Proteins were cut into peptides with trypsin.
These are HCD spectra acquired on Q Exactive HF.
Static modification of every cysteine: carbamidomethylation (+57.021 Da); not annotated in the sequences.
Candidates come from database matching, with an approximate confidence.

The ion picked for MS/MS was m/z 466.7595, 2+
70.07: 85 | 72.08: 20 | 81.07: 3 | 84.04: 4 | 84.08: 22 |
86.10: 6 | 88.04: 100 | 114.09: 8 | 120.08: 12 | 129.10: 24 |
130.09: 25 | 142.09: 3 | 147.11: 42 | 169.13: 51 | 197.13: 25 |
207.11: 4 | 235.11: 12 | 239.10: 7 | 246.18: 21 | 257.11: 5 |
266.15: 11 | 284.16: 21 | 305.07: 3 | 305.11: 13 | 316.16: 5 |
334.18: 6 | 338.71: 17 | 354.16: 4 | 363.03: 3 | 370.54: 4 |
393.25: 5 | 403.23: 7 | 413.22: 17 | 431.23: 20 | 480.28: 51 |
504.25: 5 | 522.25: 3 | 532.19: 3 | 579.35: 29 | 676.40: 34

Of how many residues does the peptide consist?
Residues: 8.

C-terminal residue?
Lysine (K).

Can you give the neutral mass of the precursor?
931.504 Da [(m/z − 1.00728) × 2].

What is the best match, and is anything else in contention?
1. [Formyl]-LDPVSFVK	probable, 85%

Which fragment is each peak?
70.07 (imm P) | 72.08 (imm V) | 84.08 (imm K-NH3) | 86.10 (imm L/I) | 88.04 (imm D) | 114.09 (a1) | 120.08 (imm F) | 129.10 (y1-H2O) | 130.09 (y1-NH3) | 142.09 (b1) | 147.11 (y1) | 169.13 (PV-CO internal) | 197.13 (PV internal) | 207.11 (SF-CO internal) | 235.11 (SF internal) | 239.10 (b2-H2O) | 246.18 (y2) | 257.11 (b2) | 266.15 (PVS-H2O internal) | 284.16 (PVS internal) | 316.16 (VSF-H2O internal) | 334.18 (VSF internal) | 338.71 (y6++) | 354.16 (b3) | 393.25 (y3) | 431.23 (PVSF internal) | 480.28 (y4) | 522.25 (b5-H2O) | 579.35 (y5) | 676.40 (y6)